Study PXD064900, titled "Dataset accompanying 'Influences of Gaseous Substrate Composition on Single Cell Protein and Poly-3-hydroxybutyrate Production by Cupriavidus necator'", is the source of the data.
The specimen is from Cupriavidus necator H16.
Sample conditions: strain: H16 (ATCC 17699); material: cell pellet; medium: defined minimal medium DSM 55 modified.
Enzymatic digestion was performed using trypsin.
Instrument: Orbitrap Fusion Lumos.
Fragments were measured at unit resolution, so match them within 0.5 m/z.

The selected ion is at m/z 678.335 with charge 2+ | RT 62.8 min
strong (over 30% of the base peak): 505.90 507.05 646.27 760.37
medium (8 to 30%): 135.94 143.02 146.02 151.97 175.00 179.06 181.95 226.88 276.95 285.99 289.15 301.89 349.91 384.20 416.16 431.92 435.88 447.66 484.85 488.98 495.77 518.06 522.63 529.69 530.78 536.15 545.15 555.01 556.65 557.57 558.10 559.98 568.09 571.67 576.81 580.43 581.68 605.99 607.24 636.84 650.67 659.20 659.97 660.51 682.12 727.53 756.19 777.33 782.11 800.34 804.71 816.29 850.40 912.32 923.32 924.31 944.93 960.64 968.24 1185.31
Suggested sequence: VADM(+15.99)YTTLQAAR
Confidence in the match: 0.99
Modified residues: oxidation on M4
Intensity explained: 24%
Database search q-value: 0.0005
Neutral mass: 1354.655 Da
What each peak is:
m/z 175.00: y1+
m/z 558.10: y5+
m/z 659.20: y6+
m/z 760.37: y7+
m/z 923.32: y8+
m/z 1185.31: y10+
m/z 285.99: b3+
m/z 143.02: a2+
m/z 568.09: a5+
m/z 135.94: imm Y
m/z 924.31: y8+ 13C